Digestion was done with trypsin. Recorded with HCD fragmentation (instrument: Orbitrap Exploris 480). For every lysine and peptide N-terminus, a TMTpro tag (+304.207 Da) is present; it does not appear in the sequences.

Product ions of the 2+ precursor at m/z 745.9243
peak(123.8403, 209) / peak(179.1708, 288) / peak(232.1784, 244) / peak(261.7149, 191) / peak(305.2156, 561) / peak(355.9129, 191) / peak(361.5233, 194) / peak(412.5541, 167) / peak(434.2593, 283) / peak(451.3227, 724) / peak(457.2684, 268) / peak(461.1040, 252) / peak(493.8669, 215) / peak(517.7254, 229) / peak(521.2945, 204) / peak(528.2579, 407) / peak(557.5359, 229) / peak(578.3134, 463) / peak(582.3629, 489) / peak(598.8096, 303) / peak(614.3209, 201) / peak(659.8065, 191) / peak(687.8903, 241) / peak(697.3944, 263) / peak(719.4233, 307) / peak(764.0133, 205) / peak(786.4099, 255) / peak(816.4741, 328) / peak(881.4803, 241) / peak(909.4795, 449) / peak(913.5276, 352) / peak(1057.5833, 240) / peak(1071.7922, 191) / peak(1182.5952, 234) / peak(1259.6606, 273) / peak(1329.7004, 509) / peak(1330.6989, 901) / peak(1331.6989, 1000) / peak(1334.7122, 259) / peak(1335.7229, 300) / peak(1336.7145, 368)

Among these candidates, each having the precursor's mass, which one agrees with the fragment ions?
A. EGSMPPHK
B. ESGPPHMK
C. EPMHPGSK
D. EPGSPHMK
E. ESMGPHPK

Choice B (ESGPPHMK). Matches (b and y ions) = 6 for A, 11 for B, 3 for C, 7 for D and 4 for E.

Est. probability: 99%
Assignments: [(305.2156, "tag ion"), (434.2593, "b(1)"), (451.3227, "y(1)"), (457.2684, "y(5)++"), (521.2945, "b(2)"), (578.3134, "b(3)"), (582.3629, "y(2)"), (719.4233, "y(3)"), (816.4741, "y(4)"), (881.4803, "a(6)"), (909.4795, "b(6)"), (913.5276, "y(5)"), (1057.5833, "y(7)")]